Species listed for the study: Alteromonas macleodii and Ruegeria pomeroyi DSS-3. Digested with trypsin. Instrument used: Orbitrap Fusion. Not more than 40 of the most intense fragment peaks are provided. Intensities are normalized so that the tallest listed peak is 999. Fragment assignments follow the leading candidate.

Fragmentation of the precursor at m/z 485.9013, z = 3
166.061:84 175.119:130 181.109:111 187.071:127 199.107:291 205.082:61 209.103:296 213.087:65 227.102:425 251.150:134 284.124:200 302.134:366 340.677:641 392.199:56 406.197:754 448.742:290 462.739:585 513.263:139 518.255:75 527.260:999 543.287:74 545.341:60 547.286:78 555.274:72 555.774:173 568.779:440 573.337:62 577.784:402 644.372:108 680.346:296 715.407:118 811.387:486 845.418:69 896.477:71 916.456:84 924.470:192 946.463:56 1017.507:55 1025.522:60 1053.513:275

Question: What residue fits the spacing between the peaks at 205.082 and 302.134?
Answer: The distance between the peaks is 97.052, which fits the residue mass of proline (P), 97.053.

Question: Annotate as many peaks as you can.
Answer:
- 205.082: y2 +EG
- 302.134: y3 +P
- 209.103: b2 +HA
- 680.346: b6
- 340.677: b6^2
- 811.387: b7 +M
- 406.197: b7^2
- 924.470: b8 +I
- 462.739: b8^2
- 1053.513: b9 +E
- 527.260: b9^2
- 577.784: b10^2 +T
- 187.071: y2-H2O
- 284.124: y3-H2O
- 518.255: b9-H2O^2
- 568.779: b10-H2O^2
- 181.109: a2
- 896.477: a8
- 1025.522: a9
- 199.107: internal-TP
- 227.102: internal-PE

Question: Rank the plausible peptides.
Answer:
* HATRVDMIETPEG | 99%

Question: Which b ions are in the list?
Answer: b2, b6, b7, b8, b9 and b10.